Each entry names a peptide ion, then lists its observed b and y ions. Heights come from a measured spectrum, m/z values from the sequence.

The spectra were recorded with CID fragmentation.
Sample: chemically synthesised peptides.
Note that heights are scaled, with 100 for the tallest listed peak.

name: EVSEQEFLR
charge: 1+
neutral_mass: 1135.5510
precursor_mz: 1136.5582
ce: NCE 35
data:
  435.2714: 40  # y3+
  445.1929: 1  # b4+
  564.3140: 9  # y4+
  573.2515: 3  # b5+
  692.3726: 98  # y5+
  702.2941: 5  # b6+
  821.4152: 14  # y6+
  849.3625: 5  # b7+
  908.4472: 13  # y7+
  962.4465: 4  # b8+
  1007.5156: 100  # y8+

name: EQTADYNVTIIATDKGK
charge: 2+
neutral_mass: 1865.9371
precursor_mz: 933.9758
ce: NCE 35
data:
  332.2292: 5  # y3+
  359.1561: 2  # b3+
  423.2582: 1  # y8++
  430.1932: 2  # b4+
  447.2562: 6  # y4+
  523.3162: 1  # y10++
  545.2202: 4  # b5+
  548.3038: 7  # y5+
  580.3377: 2  # y11++
  619.3409: 29  # y6+
  661.8694: 11  # y12++
  708.2835: 4  # b6+
  732.4250: 30  # y7+
  754.9014: 7  # y14++
  805.4252: 26  # y15++
  822.3264: 5  # b7+
  832.4123: 2  # b15++
  845.5091: 17  # y8+
  860.9230: 15  # b16++
  869.4545: 100  # y16++
  921.3948: 28  # b8+
  946.5568: 28  # y9+
  1022.4425: 1  # b9+
  1045.6252: 16  # y10+
  1135.5266: 3  # b10+
  1159.6681: 26  # y11+
  1248.6107: 9  # b11+
  1319.6478: 2  # b12+
  1322.7314: 26  # y12+
  1420.6954: 4  # b13+
  1437.7584: 14  # y13+
  1508.7955: 9  # y14+
  1535.7224: 2  # b14+
  1609.8431: 8  # y15+
  1663.8174: 2  # b15+
  1720.8389: 4  # b16+
  1737.9017: 1  # y16+

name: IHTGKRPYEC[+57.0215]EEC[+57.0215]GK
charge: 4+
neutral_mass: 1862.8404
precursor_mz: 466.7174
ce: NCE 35
data:
  147.1128: 2  # y1+
  179.7763: 1  # b5+++
  182.5861: 1  # y3++
  204.1343: 5  # y2+
  205.1133: 1  # b4++
  247.1074: 1  # y4++
  251.1503: 13  # b2+
  264.1609: 1  # b7+++
  269.1608: 1  # b5++
  311.6287: 1  # y5++
  318.5154: 1  # b8+++
  347.2114: 3  # b6++
  352.1979: 5  # b3+
  361.5296: 14  # b9+++
  364.1649: 26  # y3+
  391.6440: 44  # y6++
  409.2194: 18  # b4+
  414.8731: 28  # b10+++
  443.1850: 13  # y10+++
  456.1653: 2  # y7++
  457.8873: 100  # b11+++
  477.2694: 3  # b8++
  485.8834: 3  # y11+++
  493.2075: 42  # y4+
  500.9015: 17  # b12+++
  504.8905: 1  # y12+++
  537.3143: 2  # b5+
  538.5731: 25  # y13+++
  541.7907: 16  # b9++
  554.2451: 2  # b13+++
  573.2522: 4  # b14+++
  584.2594: 16  # y14+++
  586.2233: 5  # y9++
  622.2501: 35  # y5+
  686.3273: 9  # b11++
  750.8486: 2  # b12++
  756.8322: 1  # y12++
  782.2808: 9  # y6+
  790.4683: 1  # b7+
  911.3234: 1  # y7+

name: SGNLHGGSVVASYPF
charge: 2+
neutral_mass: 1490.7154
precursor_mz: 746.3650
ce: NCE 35
data:
  259.1037: 1  # b3+
  263.1390: 51  # y2+
  355.6645: 1  # b8++
  372.1878: 1  # b4+
  405.1987: 2  # b9++
  426.2024: 9  # y3+
  454.7329: 2  # b10++
  490.2514: 1  # b11++
  509.2467: 1  # b5+
  513.2344: 4  # y4+
  533.7675: 1  # b12++
  560.7747: 1  # y11++
  566.2681: 1  # b6+
  584.2715: 7  # y5+
  615.2991: 6  # b13++
  617.3168: 1  # y12++
  623.2896: 1  # b7+
  663.8255: 16  # b14++
  674.3383: 1  # y13++
  683.3399: 5  # y6+
  710.3217: 1  # b8+
  782.4083: 1  # y7+
  809.3900: 6  # b9+
  869.4404: 1  # y8+
  908.4584: 16  # b10+
  926.4618: 1  # y9+
  979.4955: 14  # b11+
  983.4833: 1  # y10+
  1066.5276: 14  # b12+
  1120.5422: 1  # y11+
  1229.5909: 100  # b13+
  1233.6262: 1  # y12+
  1326.6437: 1  # b14+

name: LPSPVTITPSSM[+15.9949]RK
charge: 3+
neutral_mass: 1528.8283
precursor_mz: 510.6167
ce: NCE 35
data:
  147.1128: 1  # y1+
  152.1106: 1  # y2++
  211.1441: 11  # b2+
  269.1443: 1  # y4++
  298.1761: 7  # b3+
  303.2139: 1  # y2+
  361.1867: 12  # y6++
  395.2289: 1  # b4+
  411.7105: 23  # y7++
  450.2493: 2  # y3+
  468.2526: 3  # y8++
  494.2973: 4  # b5+
  518.7764: 16  # y9++
  537.2814: 2  # y4+
  568.3106: 10  # y10++
  595.3450: 3  # b6+
  616.8370: 63  # y11++
  624.3134: 2  # y5+
  660.3530: 100  # y12++
  692.3687: 3  # b13++
  708.8794: 62  # y13++
  721.3661: 11  # y6+
  809.4767: 2  # b8+
  822.4138: 2  # y7+
  906.5295: 1  # b9+
  935.4979: 1  # y8+
  1036.5455: 1  # y9+
  1232.6667: 1  # y11+

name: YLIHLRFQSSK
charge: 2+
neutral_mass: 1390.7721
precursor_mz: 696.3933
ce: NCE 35
data:
  234.1448: 6  # y2+
  277.1547: 22  # b2+
  321.1768: 17  # y3+
  376.7061: 1  # y6++
  390.2387: 2  # b3+
  398.7451: 4  # b6++
  433.2481: 4  # y7++
  449.2354: 3  # y4+
  472.2793: 4  # b7++
  501.7776: 63  # y8++
  527.2977: 19  # b4+
  536.3085: 21  # b8++
  558.3196: 100  # y9++
  579.8246: 14  # b9++
  596.3038: 21  # y5+
  614.8617: 34  # y10++
  623.3406: 27  # b10++
  640.3817: 25  # b5+
  752.4050: 52  # y6+
  796.4828: 19  # b6+
  865.4890: 50  # y7+
  943.5512: 13  # b7+
  1002.5479: 76  # y8+
  1071.6099: 36  # b8+
  1115.6320: 18  # y9+
  1158.6418: 8  # b9+
  1228.7161: 8  # y10+
  1245.6738: 10  # b10+

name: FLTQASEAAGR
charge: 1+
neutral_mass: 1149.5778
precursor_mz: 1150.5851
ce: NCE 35
data:
  362.2074: 4  # b3+
  374.2146: 100  # y4+
  490.2660: 11  # b4+
  503.2572: 15  # y5+
  561.3031: 20  # b5+
  590.2892: 25  # y6+
  648.3351: 9  # b6+
  661.3264: 36  # y7+
  777.3777: 15  # b7+
  789.3849: 35  # y8+
  848.4149: 23  # b8+
  890.4326: 43  # y9+
  919.4520: 29  # b9+
  976.4734: 13  # b10+
  1003.5167: 23  # y10+

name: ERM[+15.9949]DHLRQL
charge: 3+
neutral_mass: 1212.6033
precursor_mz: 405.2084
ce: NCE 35
data:
  132.1019: 3  # y1+
  143.5791: 1  # b2++
  208.6344: 1  # y3++
  217.0968: 1  # b3++
  260.1605: 2  # y2+
  265.1765: 3  # y4++
  274.6103: 1  # b4++
  286.1510: 2  # b2+
  343.1398: 43  # b5++
  391.2194: 7  # y6++
  399.6818: 2  # b6++
  416.2616: 55  # y3+
  433.1864: 4  # b3+
  464.7371: 7  # y7++
  477.7323: 17  # b7++
  529.3456: 100  # y4+
  541.7617: 41  # b8++
  548.2133: 20  # b4+
  666.4045: 3  # y5+
  685.2722: 6  # b5+
  781.4315: 1  # y6+
  798.3563: 1  # b6+
  928.4669: 1  # y7+

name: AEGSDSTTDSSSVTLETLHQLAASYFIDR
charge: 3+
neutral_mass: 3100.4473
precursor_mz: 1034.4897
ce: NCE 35
data:
  345.1405: 3  # b4+
  357.1845: 2  # y5++
  403.2299: 1  # y3+
  460.1674: 2  # b5+
  471.7376: 1  # y8++
  547.1995: 10  # b6+
  550.2984: 5  # y4+
  592.3090: 1  # y10++
  648.2471: 7  # b7+
  660.8384: 8  # y11++
  713.3617: 14  # y5+
  717.3804: 2  # y12++
  749.2948: 1  # b8+
  767.9042: 10  # y13++
  800.3937: 15  # y6+
  832.4255: 10  # y14++
  864.3218: 11  # b9+
  871.4308: 17  # y7+
  939.4915: 45  # y16++
  942.4680: 32  # y8+
  959.9293: 10  # b19++
  989.0256: 49  # y17++
  1023.9586: 8  # b20++
  1055.5520: 11  # y9+
  1076.0576: 21  # y19++
  1080.5006: 6  # b21++
  1119.5737: 24  # y20++
  1125.4178: 11  # b12+
  1151.5377: 1  # b23++
  1183.6106: 9  # y10+
  1227.6110: 92  # y22++
  1320.6696: 15  # y11+
  1321.6509: 100  # y24++
  1325.5339: 3  # b14+
  1350.1196: 4  # b26++
  1379.1643: 33  # y25++
  1433.7535: 9  # y12+
  1451.1910: 44  # y27++
  1464.1750: 3  # b28++
  1515.7124: 3  # y28++
  1567.6605: 1  # b16+
  1668.7083: 2  # b17+

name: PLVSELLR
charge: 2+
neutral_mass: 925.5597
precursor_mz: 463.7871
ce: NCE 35
data:
  175.1190: 2  # y1+
  211.1441: 35  # b2+
  288.2030: 3  # y2+
  309.1845: 1  # y5++
  310.2125: 13  # b3+
  358.7187: 1  # y6++
  397.2445: 2  # b4+
  401.2871: 6  # y3+
  415.2607: 1  # y7++
  526.2871: 2  # b5+
  530.3297: 6  # y4+
  617.3617: 48  # y5+
  639.3712: 2  # b6+
  716.4301: 100  # y6+
  752.4553: 2  # b7+
  829.5142: 9  # y7+

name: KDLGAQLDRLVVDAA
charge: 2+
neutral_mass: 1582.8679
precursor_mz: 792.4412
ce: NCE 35
data:
  244.1292: 2  # b2+
  276.1190: 1  # y3+
  357.2133: 3  # b3+
  372.2242: 1  # y7++
  375.1874: 1  # y4+
  414.2347: 1  # b4+
  421.2243: 1  # b8++
  474.2558: 1  # y5+
  485.2718: 4  # b5+
  486.2797: 1  # y9++
  499.2749: 2  # b9++
  550.3090: 1  # y10++
  555.8170: 5  # b10++
  587.3399: 1  # y6+
  605.3511: 30  # b11++
  613.3304: 3  # b6+
  614.3383: 1  # y12++
  654.8853: 47  # b12++
  670.8802: 1  # y13++
  712.3988: 100  # b13++
  726.4145: 4  # b7+
  728.3937: 1  # y14++
  743.4410: 14  # y7+
  747.9174: 33  # b14++
  841.4414: 12  # b8+
  858.4680: 6  # y8+
  971.5520: 6  # y9+
  997.5425: 3  # b9+
  1099.6106: 6  # y10+
  1110.6266: 5  # b10+
  1170.6477: 3  # y11+
  1209.6949: 11  # b11+
  1227.6692: 6  # y12+
  1308.7634: 3  # b12+
  1340.7533: 8  # y13+
  1423.7904: 1  # b13+
  1455.7802: 6  # y14+
  1494.8275: 1  # b14+

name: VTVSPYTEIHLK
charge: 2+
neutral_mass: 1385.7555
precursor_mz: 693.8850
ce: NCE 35
data:
  201.1234: 2  # b2+
  260.1969: 2  # y2+
  300.1918: 1  # b3+
  387.2238: 12  # b4+
  397.2558: 6  # y3+
  452.2504: 2  # y7++
  484.2766: 1  # b5+
  500.7767: 38  # y8++
  510.3398: 5  # y4+
  544.2928: 43  # y9++
  564.2902: 1  # b10++
  593.8270: 44  # y10++
  620.8323: 2  # b11++
  639.3824: 4  # y5+
  644.3508: 14  # y11++
  647.3399: 2  # b6+
  740.4301: 7  # y6+
  748.3876: 1  # b7+
  877.4302: 1  # b8+
  903.4935: 7  # y7+
  990.5142: 2  # b9+
  1000.5462: 100  # y8+
  1087.5782: 43  # y9+
  1127.5731: 10  # b10+
  1186.6466: 15  # y10+
  1240.6572: 9  # b11+
  1287.6943: 1  # y11+

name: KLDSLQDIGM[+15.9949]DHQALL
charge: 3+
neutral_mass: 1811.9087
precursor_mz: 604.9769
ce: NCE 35
data:
  242.1863: 1  # b2+
  245.1860: 2  # y2+
  279.1683: 1  # b5++
  316.2231: 1  # y3+
  343.1976: 1  # b6++
  348.6874: 1  # y6++
  357.2133: 1  # b3+
  400.7111: 1  # b7++
  422.2051: 1  # y7++
  444.2453: 1  # b4+
  444.2816: 1  # y4+
  450.7158: 1  # y8++
  457.2531: 1  # b8++
  485.7638: 1  # b9++
  507.2579: 1  # y9++
  557.3293: 1  # b5+
  559.2816: 1  # b10++
  581.3406: 1  # y5+
  616.7950: 1  # b11++
  628.8006: 1  # y11++
  685.3245: 3  # b12++
  685.3427: 3  # y12++
  685.3879: 3  # b6+
  696.3675: 1  # y6+
  728.8586: 1  # y13++
  749.3538: 2  # b13++
  784.8723: 38  # b14++
  800.4149: 2  # b7+
  841.4143: 100  # b15++
  843.4029: 2  # y7+
  900.4244: 2  # y8+
  913.4989: 1  # b8+
  970.5204: 1  # b9+
  1013.5084: 1  # y9+
  1128.5354: 1  # y10+
  1232.5828: 1  # b11+
  1369.6416: 1  # b12+
  1369.6780: 1  # y12+

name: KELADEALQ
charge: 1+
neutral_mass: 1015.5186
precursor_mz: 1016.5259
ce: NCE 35
data:
  331.1976: 1  # y3+
  371.2289: 2  # b3+
  442.2660: 3  # b4+
  460.2402: 1  # y4+
  557.2930: 11  # b5+
  575.2672: 1  # y5+
  646.3043: 1  # y6+
  686.3356: 10  # b6+
  757.3727: 23  # b7+
  759.3883: 3  # y7+
  870.4567: 100  # b8+
  888.4309: 3  # y8+